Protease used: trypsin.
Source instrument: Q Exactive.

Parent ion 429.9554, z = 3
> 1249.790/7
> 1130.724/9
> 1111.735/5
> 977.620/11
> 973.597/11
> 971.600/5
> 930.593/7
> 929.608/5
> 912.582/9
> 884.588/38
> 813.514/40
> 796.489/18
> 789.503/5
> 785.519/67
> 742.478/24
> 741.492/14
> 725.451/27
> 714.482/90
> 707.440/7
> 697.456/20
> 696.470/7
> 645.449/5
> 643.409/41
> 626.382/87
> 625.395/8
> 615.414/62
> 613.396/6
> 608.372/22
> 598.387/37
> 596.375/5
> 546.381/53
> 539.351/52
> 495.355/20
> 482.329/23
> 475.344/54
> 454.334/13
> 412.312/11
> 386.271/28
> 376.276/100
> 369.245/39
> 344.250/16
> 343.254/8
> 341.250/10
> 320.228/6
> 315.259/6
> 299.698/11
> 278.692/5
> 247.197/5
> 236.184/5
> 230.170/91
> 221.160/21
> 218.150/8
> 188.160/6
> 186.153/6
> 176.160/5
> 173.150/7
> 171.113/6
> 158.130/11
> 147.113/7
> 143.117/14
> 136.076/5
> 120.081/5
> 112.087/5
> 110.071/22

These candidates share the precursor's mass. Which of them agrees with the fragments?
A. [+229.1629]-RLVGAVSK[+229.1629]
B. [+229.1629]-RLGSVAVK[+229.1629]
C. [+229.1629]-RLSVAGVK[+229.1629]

B, which is [+229.1629]-RLGSVAVK[+229.1629].

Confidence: 99%
Labelled peaks: 112.09: R-NH3 immonium, 143.12: int(LG-CO), 171.11: int(LG), 230.17: tag ion, 278.69: b_3(2+), 376.28: y_1, 386.27: b_1, 475.34: y_2, 482.33: b_2-NH3, 539.35: b_3-NH3, 546.38: y_3, 615.41: a_4, 625.40: b_4-H2O, 626.38: b_4-NH3, 643.41: b_4, 645.45: y_4, 714.48: a_5, 725.45: b_5-NH3, 742.48: b_5, 785.52: a_6, 789.50: y_6, 796.49: b_6-NH3, 813.51: b_6, 884.59: a_7, 912.58: b_7